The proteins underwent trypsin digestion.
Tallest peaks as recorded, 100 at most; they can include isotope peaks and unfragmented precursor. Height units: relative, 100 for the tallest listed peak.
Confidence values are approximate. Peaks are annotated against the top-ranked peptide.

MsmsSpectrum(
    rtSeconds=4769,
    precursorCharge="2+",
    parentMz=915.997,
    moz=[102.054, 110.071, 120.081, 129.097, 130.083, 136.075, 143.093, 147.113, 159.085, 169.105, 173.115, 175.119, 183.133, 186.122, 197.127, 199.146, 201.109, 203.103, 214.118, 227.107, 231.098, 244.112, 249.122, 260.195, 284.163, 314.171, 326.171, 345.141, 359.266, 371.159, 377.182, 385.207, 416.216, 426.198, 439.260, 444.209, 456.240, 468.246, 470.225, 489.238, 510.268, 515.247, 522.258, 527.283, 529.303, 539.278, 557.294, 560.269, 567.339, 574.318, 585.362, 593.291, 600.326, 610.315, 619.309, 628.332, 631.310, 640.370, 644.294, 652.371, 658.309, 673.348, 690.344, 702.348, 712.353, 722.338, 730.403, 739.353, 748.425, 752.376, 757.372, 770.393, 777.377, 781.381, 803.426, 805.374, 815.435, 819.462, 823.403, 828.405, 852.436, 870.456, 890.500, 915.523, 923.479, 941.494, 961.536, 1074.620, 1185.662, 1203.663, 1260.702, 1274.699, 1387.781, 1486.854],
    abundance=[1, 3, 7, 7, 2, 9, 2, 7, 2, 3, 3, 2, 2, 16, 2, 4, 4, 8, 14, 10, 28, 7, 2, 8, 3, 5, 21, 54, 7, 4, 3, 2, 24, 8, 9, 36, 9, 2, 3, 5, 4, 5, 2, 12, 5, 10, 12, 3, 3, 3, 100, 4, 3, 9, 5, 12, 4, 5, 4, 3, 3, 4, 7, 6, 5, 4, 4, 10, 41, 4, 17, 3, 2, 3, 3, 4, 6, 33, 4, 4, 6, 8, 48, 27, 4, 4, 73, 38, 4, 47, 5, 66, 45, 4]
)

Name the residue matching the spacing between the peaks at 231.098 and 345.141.
A difference of 114.043 is observed; it matches asparagine (N), residue mass 114.043.

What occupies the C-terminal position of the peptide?
Residue: lysine (K).

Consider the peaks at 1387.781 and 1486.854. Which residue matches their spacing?
Between the peaks lies a gap of 99.073, matching valine (V), for which the residue mass is 99.068.

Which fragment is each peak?
147.113  y1+ +K
260.195  y2+ +L
359.266  y3+ +V
585.362  y5+ +PE
748.425  y6+ +Y
819.462  y7+ +A
890.500  y8+ +A
961.536  y9+ +A
1074.620  y10+ +I
1203.663  y11+ +E
1274.699  y12+ +A
1387.781  y13+ +L
1486.854  y14+ +V
231.098  b2+ +TE
345.141  b3+ +N
444.209  b4+ +V
557.294  b5+ +L
628.332  b6+ +A
757.372  b7+ +E
870.456  b8+ +I
941.494  b9+ +A
529.303  y10-NH3++
1185.662  y11-H2O+
426.198  b4-H2O+
539.278  b5-H2O+
610.315  b6-H2O+
923.479  b9-H2O+
203.103  a2+
416.216  a4+
186.122  int NV-CO
214.118  int NV
314.171  int LAE
326.171  int PEV
377.182  int AAAY
385.207  int AEIA
489.238  int YPEV
102.054  immonium E
136.075  immonium Y

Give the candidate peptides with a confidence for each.
TENVLAEIAAAYPEVLK, 0.99

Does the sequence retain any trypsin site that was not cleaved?
No.